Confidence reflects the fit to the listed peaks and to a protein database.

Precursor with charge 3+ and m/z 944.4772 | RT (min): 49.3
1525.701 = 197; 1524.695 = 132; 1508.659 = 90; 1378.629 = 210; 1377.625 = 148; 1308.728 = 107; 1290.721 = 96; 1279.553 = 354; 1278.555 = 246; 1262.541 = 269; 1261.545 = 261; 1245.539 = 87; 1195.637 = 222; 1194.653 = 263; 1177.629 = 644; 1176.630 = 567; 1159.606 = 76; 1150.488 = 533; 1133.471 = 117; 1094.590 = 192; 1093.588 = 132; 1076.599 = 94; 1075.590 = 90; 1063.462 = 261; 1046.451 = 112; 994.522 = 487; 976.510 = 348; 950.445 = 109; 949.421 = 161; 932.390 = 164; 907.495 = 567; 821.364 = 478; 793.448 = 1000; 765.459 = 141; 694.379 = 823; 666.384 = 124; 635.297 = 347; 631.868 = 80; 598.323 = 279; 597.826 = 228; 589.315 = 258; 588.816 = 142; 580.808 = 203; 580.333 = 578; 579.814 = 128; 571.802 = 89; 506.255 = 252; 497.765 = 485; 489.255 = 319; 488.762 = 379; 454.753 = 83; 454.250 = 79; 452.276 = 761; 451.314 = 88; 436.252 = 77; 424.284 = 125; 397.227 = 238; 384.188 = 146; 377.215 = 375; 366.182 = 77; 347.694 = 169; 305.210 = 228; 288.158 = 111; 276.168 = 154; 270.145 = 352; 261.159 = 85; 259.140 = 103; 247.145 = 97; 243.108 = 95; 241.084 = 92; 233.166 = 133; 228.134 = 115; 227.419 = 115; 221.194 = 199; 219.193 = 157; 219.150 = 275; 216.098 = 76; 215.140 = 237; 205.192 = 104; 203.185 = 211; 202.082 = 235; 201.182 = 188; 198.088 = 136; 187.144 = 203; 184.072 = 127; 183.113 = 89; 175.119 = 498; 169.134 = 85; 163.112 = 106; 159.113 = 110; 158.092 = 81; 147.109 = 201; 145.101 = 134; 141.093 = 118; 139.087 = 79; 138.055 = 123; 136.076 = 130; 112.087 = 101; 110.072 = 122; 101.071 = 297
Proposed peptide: [iTRAQ8plex]-FQNVNSVTIFVQSNQGEEETTR [confident]
Molecular formula: C114[13C]7H191N34[15N]O43; Matched intensity: 67%; Bonds covered: 20 of 21; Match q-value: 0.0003; Measured neutral mass: 2830.410 Da; Residues whose order the peaks leave open: G16-E17
Ions assigned: b4 793.45, b3 694.38, b1 452.28, b8-NH3 1177.63, b2 580.33, b5 907.50, b8-H2O 1176.63, y10 1150.49, y1 175.12, b6 994.52, y7 821.36, y3 377.22, y11+i 1279.55, b6-H2O 976.51, y5 635.30, immonium Q 101.07, int(FV-CO) 219.15, y11-NH3+i 1262.54, b8 1194.65, y9 1063.46, y11-NH3 1261.55, y4 506.26, y11 1278.56, int(TI) 215.14, int(NS) 202.08, intact tag 305.21, y12+i 1378.63, int(TI-CO) 187.14, y13+i 1525.70, y8-NH3 932.39, y8 949.42, y2 276.17, y12 1377.63, a4 765.46, int(QS-H2O) 198.09, int(IF-CO) 233.17, b7 1093.59, y13 1524.70, int(NS-H2O) 184.07, a1 424.28, a3 666.38, y10-NH3 1133.47, int(VQ) 228.13, y9-NH3 1046.45, y2-NH3 259.14, immonium R-NH3 112.09, int(FV) 247.15, b9-NH3 1290.72, int(QN) 243.11, b7-H2O+i 1076.60, b7-H2O 1075.59, int(IF) 261.16, y1-NH3 158.09, int(QS) 216.10

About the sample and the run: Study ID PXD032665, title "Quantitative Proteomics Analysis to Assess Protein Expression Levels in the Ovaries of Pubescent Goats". Origin (species): Capra hircus. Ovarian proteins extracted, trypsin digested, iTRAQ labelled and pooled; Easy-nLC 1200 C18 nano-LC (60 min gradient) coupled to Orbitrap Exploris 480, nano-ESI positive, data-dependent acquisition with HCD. Enzymatic digestion was performed using trypsin.